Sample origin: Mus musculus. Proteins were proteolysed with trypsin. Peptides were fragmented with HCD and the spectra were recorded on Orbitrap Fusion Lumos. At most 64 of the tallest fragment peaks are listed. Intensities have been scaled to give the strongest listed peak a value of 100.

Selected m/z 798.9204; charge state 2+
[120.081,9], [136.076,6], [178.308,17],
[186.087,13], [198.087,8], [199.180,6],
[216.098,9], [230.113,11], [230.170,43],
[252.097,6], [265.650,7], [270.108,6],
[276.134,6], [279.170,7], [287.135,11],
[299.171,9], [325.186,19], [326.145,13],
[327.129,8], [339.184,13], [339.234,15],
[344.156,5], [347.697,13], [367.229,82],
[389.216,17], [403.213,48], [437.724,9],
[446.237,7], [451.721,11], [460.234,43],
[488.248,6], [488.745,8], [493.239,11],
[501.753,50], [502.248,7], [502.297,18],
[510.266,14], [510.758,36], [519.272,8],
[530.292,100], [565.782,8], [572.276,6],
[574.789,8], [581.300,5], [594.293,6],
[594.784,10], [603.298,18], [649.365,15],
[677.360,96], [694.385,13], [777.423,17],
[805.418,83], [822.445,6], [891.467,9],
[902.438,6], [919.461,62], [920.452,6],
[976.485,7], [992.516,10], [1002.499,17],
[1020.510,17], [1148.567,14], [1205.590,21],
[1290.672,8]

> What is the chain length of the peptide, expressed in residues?
11 residues long.

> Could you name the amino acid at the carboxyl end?
Phenylalanine, written F.

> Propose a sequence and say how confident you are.
(+229.16)-HYFQNTQGLIF [secure]

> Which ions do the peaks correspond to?
120.081 = imm F | 136.076 = imm Y | 186.087 = internal QG | 198.087 = internal NT-H2O | 216.098 = internal NT | 230.113 = internal TQ | 230.170 = intact tag | 276.134 = internal FQ | 279.170 = y2 | 287.135 = internal TQG | 299.171 = internal QGL | 326.145 = internal QNT-H2O | 339.234 = a1 | 344.156 = internal QNT | 367.229 = b1 | 451.721 = b5-NH3²⁺ | 460.234 = b5²⁺ | 501.753 = b6-H2O²⁺ | 502.248 = b6-NH3²⁺ | 502.297 = a2 | 510.758 = b6²⁺ | 530.292 = b2 | 565.782 = b7-H2O²⁺ | 574.789 = b7²⁺ | 594.293 = b8-H2O²⁺ | 594.784 = b8-NH3²⁺ | 603.298 = b8²⁺ | 649.365 = a3 | 677.360 = b3 | 777.423 = a4 | 805.418 = b4 | 891.467 = a5 | 902.438 = b5-NH3 | 919.461 = b5 | 992.516 = a6 | 1002.499 = b6-H2O | 1020.510 = b6 | 1148.567 = b7 | 1205.590 = b8

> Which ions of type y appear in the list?
y2.

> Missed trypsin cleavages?
No missed sites.

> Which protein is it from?
ADP-ribosylation factor 1 (Arf1, P84078), residues 80 to 90; it is shared, with other genes numbering 4.

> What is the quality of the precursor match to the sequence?
The error is -2.3 ppm relative to the theoretical m/z of 798.9222.